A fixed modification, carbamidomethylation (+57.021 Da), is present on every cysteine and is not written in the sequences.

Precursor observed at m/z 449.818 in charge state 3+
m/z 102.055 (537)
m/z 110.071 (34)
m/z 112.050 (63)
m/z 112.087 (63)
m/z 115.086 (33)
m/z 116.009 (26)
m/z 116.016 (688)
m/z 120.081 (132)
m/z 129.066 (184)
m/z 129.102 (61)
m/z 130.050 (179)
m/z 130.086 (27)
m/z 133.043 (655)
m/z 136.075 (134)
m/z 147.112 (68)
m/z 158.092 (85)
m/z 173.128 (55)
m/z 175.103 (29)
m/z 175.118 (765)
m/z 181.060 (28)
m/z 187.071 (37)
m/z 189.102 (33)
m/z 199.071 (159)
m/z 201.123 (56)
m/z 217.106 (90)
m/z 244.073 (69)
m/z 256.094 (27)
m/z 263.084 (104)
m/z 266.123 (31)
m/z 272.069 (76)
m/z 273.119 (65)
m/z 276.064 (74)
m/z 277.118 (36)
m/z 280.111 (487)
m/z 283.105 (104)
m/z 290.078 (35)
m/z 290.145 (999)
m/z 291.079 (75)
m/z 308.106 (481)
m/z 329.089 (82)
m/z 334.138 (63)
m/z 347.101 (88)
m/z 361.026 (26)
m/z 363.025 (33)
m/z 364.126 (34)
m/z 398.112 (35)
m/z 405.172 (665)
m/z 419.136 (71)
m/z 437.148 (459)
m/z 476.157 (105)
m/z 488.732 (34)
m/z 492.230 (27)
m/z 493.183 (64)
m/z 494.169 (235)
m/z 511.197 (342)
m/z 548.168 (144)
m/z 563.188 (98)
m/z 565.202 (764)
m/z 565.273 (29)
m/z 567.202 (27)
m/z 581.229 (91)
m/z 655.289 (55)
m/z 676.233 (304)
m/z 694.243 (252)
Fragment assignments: 175.118 = y(1), 290.145 = y(2), 405.172 = y(3), 565.202 = y(4), 283.105 = y(4)(2+), 694.243 = y(5), 308.106 = b(2), 437.148 = b(3), 494.169 = b(4), 158.092 = y(1)-NH3, 273.119 = y(2)-NH3, 676.233 = y(5)-H2O, 419.136 = b(3)-H2O, 476.157 = b(4)-H2O, 133.043 = a(1), 280.111 = a(2), 187.071 = internal EG, 272.069 = internal CE-H2O, 276.064 = internal CD, 277.118 = internal FE, 290.078 = internal CE, 329.089 = internal EGC-H2O, 334.138 = internal FEG, 347.101 = internal EGC, 102.055 = imm. E, 112.087 = imm. R-NH3, 120.081 = imm. F
Proposed peptide: CFEGCECDDR, confident, 99%
Modified residues: only the fixed ones
Formula: C50H74N16O22S3
Protein match: IgGFc-binding protein (FCGBP, Q9Y6R7)
Residues: 5151-5160
Protein's organism: Homo sapiens
Measured neutral mass: 1346.432 Da
Stretches of unproven order: C1-F2

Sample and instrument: The sample under study is from Homo sapiens. Sample conditions: material: colorectal tissue, microdissected cells (FFPE); clinical group: normal mucosa. Cleaved with trypsin. For these spectra the fragmentation method was HCD.